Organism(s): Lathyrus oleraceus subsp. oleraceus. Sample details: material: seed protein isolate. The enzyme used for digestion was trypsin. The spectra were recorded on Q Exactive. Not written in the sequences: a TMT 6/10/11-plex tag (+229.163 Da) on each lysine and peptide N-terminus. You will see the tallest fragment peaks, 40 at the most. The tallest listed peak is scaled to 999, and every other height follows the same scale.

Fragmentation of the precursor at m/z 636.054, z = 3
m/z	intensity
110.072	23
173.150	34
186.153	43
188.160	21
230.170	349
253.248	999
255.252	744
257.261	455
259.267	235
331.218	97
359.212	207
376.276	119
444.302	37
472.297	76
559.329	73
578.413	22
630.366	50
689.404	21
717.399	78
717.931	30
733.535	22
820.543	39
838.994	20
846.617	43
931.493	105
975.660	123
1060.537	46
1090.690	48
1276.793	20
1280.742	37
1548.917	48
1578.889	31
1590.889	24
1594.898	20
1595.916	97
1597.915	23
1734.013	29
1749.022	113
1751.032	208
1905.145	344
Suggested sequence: EISASVDELKK
How sure: 99%
Calculated mass: 1905.1391 Da
Bond coverage: 10 of 10
Protein match: asparagine--tRNA ligase (KIW84_070547, A0A9D4VGH7)
Residues: 260-270
Organism: Pisum sativum
Measured neutral mass: 1905.140 Da
Residues whose order the peaks leave open: none
Labelled peaks:
whole tag	230.170
a(1)	331.218
b(1)	359.212
y(1)	376.276
a(2)	444.302
b(2)	472.297
b(3)	559.329
b(4)	630.366
a(5)	689.404
b(5)	717.399
y(9)²⁺	717.931
y(2)	733.535
y(3)	846.617
b(7)	931.493
y(4)	975.660
b(8)	1060.537
y(5)	1090.690
y(7)	1276.793